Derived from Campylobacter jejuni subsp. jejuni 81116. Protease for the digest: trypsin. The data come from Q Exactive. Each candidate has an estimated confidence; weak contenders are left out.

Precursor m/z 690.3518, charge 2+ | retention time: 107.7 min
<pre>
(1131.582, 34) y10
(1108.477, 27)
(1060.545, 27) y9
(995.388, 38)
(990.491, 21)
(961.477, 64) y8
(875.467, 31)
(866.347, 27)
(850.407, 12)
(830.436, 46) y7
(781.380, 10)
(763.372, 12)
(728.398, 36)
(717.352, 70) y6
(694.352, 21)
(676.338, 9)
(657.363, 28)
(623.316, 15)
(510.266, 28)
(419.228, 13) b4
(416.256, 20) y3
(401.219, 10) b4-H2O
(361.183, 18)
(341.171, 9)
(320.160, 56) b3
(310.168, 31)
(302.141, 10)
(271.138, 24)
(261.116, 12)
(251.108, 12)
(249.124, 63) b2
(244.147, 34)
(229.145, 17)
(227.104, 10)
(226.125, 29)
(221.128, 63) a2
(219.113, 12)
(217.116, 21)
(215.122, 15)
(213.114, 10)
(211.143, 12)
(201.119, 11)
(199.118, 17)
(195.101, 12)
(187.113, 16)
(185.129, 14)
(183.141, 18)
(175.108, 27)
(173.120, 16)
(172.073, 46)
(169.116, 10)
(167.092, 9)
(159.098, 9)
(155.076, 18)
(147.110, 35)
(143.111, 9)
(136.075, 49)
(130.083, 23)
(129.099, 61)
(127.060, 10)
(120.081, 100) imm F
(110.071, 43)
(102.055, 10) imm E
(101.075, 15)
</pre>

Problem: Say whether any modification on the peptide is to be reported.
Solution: No reportable modification.

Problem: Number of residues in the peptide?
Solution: The peptide has 12 residues.

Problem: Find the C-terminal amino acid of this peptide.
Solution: That is arginine (R).

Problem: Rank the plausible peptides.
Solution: TFAVMIGEDIQR, secure, 99%

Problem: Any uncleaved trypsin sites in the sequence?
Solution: No, none.

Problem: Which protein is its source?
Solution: Aspartate ammonia-lyase (aspA, A0A5T2CP69), residues 203 to 214.

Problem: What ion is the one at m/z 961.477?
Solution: The peak at m/z 961.477 comes from y8, that is, the last 8 residues (MIGEDIQR), charge 1+.

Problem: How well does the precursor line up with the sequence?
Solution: With a calculated m/z of 690.3530, the error comes to -1.8 ppm.